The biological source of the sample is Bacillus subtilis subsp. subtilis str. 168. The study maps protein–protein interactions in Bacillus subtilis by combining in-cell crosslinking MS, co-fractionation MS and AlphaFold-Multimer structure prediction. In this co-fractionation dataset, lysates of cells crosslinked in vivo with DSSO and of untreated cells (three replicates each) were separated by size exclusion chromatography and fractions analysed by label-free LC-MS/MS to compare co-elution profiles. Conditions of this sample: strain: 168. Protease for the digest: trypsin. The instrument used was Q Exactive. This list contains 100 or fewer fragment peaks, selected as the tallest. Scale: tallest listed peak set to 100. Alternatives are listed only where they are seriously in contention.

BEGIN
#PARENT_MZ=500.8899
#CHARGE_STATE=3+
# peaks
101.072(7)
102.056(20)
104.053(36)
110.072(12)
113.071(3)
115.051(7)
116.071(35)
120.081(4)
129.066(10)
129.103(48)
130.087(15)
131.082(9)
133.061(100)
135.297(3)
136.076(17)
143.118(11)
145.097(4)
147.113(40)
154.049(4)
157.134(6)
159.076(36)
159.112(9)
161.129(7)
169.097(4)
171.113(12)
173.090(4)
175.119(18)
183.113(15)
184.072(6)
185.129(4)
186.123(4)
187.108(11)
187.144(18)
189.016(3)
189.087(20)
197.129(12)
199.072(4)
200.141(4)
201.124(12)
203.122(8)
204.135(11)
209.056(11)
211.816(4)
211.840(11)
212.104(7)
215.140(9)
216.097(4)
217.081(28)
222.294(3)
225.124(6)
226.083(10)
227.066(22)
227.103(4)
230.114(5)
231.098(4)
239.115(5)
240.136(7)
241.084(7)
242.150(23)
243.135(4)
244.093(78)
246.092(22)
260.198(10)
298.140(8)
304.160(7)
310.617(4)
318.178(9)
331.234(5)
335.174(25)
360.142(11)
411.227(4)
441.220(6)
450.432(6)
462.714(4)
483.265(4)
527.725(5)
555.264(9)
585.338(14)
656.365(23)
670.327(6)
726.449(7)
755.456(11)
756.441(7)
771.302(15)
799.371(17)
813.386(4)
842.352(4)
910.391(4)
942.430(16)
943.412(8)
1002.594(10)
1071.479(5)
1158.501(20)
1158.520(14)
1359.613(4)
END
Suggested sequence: DQVSEE(+14.02)E(+14.02)TNHER (prob. 70%); or DQVSE(+14.02)EE(+14.02)TNHER (prob. 5%)
Precursor neutral mass: 1499.648 Da
Marked peaks, assuming the first:
101.072  immonium Q
102.056  immonium E
110.072  immonium H
175.119  y1
216.097  a2
226.083  b2-H2O
227.066  b2-NH3
244.093  b2
304.160  y2
360.142  int(SEE(+14.02))
441.220  y3
462.714  y7-H2O++
527.725  y8-NH3++
555.264  y4
799.371  y6
942.430  y7
1071.479  y8
1158.501  y9